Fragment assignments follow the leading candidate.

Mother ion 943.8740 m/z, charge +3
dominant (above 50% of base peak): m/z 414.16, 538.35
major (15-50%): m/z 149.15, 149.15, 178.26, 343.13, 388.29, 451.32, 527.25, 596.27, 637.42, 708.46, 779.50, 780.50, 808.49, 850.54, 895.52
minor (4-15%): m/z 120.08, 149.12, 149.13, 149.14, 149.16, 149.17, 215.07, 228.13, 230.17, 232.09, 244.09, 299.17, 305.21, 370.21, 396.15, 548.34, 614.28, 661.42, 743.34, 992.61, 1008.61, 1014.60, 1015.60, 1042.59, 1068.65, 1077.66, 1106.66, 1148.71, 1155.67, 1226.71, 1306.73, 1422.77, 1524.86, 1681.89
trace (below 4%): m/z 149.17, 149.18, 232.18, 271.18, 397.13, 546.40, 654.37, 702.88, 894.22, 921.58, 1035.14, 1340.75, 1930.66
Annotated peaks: {"y1 +K[+304.2071]": 451.32, "y2 +S": 538.35, "y3 +V": 637.42, "y4 +A": 708.46, "y5 +A": 779.50, "y6 +A": 850.54, "y9 +GGI": 1077.66, "y10 +A": 1148.71, "y15^2+": 1035.14, "b2 +[+42.0106]-GD": 215.07, "b3 +Q": 343.13, "b4 +A": 414.16, "b5 +L": 527.25, "b6 +S": 614.28, "b9 +FLK[+304.2071]": 1306.73, "b4-18": 396.15, "b4-17": 397.13, "b6-18": 596.27, "b7-18": 743.34, "b10-17^2+": 702.88, "GGI internal": 228.13, "DQ internal": 244.09, "LAGG internal": 299.17, "LK[+304.2071] internal": 546.40, "K[+304.2071]D internal": 548.34, "LK[+304.2071]D internal": 661.42, "SFLK[+304.2071] internal": 780.50, "FLK[+304.2071]D internal": 808.49, "immonium F": 120.08, "cleaved tag": 305.21}
Putative peptide: [+42.0106]-GDQALSFLK[+304.2071]DFLAGGIAAAVSK[+304.2071] (firm)
Molecular formula: C117[13C]14H211N27[15N]4O37
Mass error: +2.4 ppm
Explained intensity: 70%
Backbone bonds with an ion: 15 of 21
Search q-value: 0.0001
Order not fixed by the main ion series: G1-D2, L8-K9, D10-L12, G14-I16

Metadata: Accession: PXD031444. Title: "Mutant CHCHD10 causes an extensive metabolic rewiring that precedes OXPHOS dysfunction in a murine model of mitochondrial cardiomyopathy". Organism of origin: Mus musculus. Recorded for this sample: material: heart. The proteins had been digested by trypsin. Acquisition: HCD on Orbitrap Fusion Lumos.